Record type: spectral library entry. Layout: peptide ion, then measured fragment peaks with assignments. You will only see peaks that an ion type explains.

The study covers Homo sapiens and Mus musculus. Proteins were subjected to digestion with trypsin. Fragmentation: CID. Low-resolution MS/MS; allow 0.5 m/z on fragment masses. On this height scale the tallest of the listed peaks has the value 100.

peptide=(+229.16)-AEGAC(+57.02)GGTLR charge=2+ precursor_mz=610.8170
271.28	7 y_2-NH3
273.29	7 a_1
288.23	8 y_2
301.25	21 b_1
402.26	13 a_2
430.10	35 b_2
558.33	21 b_4
601.91	100 p-H2O^2
718.35	25 b_5
791.23	46 y_8
832.42	16 b_7
915.46	12 b_8-H2O
920.44	27 y_9
921.27	8 y_9 M+1
1028.43	8 b_9-H2O
ID confidence: firm, 99%